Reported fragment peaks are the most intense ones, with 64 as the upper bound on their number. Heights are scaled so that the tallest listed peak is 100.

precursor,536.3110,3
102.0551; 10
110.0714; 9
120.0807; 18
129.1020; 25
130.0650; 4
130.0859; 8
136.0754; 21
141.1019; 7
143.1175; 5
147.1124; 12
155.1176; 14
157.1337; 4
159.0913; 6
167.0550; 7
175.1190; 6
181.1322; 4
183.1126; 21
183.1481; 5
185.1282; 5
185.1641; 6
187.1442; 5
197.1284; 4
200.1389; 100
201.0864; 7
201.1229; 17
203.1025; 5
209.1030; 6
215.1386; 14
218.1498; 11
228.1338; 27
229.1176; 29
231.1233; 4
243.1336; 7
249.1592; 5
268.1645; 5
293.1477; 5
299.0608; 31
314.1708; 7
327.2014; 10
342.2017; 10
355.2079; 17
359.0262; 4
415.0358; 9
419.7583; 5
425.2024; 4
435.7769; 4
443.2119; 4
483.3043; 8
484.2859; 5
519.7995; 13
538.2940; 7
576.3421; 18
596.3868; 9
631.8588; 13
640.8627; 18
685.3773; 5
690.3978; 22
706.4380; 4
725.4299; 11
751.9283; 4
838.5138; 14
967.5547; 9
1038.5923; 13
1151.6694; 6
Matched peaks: y1 +K at 147.1124, y2 +A at 218.1498, y3 +H at 355.2079, y4 +K at 483.3043, y5 +L at 596.3868, y6 +E at 725.4299, y7 +L at 838.5138, y7++ at 419.7583, y8 +E at 967.5547, y8++ at 484.2859, y9 +A at 1038.5923, y9++ at 519.7995, y10 +L at 1151.6694, y10++ at 576.3421, y11++ +E at 640.8627, y12++ +V at 690.3978, b2 +NL at 228.1338, b3 +V at 327.2014, y1-H2O at 129.1020, y1-NH3 at 130.0859, y2-NH3 at 201.1229, y11-H2O++ at 631.8588, a2 at 200.1389, int LA-CO at 157.1337, int LA at 185.1282, int AE at 201.0864, int HA at 209.1030, int EL-CO at 215.1386, int VE at 229.1176, int EL at 243.1336, int ELA at 314.1708, int LVE at 342.2017, int ELAE at 443.2119, imm(E) at 102.0551, imm(H) at 110.0714
Proposed sequence: NLVELAELELKHAK, probability 99%
Elemental formula: C72H123N19O22 | Monoisotopic mass: 1605.9090 Da | Precursor mass error: +1.3 ppm | Matched intensity: 69% | Protein: Sorting nexin-6 (SNX6, Q9UNH7) | Species: Homo sapiens | Neutral mass: 1605.911 Da | Order taken from the database: N1-L2

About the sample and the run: The sample is from Homo sapiens. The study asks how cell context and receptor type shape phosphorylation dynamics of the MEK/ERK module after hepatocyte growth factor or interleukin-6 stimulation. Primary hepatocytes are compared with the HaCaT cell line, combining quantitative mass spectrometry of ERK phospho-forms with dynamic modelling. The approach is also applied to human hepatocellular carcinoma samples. The sample was digested using trypsin. Fragmentation was carried out by HCD.